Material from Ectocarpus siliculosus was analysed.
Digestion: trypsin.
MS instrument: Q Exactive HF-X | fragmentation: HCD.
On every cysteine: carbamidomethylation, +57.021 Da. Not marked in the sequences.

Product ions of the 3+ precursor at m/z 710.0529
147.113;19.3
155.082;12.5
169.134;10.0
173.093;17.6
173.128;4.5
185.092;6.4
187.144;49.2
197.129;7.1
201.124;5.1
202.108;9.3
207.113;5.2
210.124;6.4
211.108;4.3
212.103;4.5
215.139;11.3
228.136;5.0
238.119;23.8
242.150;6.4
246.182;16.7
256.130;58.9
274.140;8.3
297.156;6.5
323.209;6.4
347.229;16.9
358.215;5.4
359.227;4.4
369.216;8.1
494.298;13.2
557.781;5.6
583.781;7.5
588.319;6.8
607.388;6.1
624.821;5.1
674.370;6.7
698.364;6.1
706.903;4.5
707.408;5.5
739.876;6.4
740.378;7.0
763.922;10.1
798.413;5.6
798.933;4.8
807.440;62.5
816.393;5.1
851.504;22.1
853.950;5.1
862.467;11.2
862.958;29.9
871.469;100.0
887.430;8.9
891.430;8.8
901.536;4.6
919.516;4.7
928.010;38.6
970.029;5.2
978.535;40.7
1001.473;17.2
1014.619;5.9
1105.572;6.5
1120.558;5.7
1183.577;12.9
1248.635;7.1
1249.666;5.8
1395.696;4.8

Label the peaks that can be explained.
* 147.113 = y1
* 155.082 = b2-18
* 173.093 = b2
* 173.128 = internal-TV-28
* 187.144 = internal-TI-28
* 197.129 = internal-TI-18
* 201.124 = internal-TV
* 215.139 = internal-TI
* 242.150 = internal-IQ
* 246.182 = y2
* 256.130 = b3-18
* 274.140 = b3
* 347.229 = y3
* 358.215 = internal-IPF
* 369.216 = b4-18
* 494.298 = y4
* 607.388 = y5
* 706.903 = y11^2
* 707.408 = y11^2 iso1
* 763.922 = y12^2
* 798.933 = y13-17^2
* 807.440 = y13^2
* 851.504 = y7
* 862.467 = y14-18^2
* 862.958 = y14-17^2
* 871.469 = y14^2
* 928.010 = y15^2
* 970.029 = y16-17^2
* 978.535 = y16^2

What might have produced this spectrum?
ATTIQSNYERIPFLFTVK
Confidence: almost certain, 99%